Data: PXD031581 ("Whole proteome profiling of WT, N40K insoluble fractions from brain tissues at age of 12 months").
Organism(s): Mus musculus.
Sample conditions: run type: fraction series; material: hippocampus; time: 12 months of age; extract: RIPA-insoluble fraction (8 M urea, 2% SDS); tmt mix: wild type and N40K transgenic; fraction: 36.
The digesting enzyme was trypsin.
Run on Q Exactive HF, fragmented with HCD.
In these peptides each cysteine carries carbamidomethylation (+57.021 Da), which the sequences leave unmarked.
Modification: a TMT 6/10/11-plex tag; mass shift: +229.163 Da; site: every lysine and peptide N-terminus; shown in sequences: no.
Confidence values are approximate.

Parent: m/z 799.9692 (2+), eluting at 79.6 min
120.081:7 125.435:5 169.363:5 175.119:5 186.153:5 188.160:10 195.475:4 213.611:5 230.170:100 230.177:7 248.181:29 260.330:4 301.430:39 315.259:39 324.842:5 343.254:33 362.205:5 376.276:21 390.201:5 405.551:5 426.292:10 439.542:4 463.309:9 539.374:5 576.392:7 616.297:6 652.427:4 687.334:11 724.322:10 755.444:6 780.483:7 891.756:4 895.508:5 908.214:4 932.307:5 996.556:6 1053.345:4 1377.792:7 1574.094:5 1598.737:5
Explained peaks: y1+ (376.276), y2+ (463.309), y3+ (576.392), y5+ (780.483), y6+ (895.508), y7+ (996.556), b1+ (343.254), b2-CH4SO+ (426.292), b3-CH4SO+ (539.374), a1+ (315.259), immonium F (120.081), whole tag (230.170)
Ranked matches: {"IM(ox)ITDFGLSK": 0.99}
Modifications: oxidation on M2; Elemental formula: C67[13C]8H125N13[15N]2O20S; Explained intensity: 54%; Protein match: Calcium/calmodulin-dependent protein kinase type 1G (Camk1g, Q91VB2); Residues: 160-169; Protein's organism: Mus musculus; Precursor neutral mass: 1597.924 Da; Order taken from the database: M2-I3, F6-G7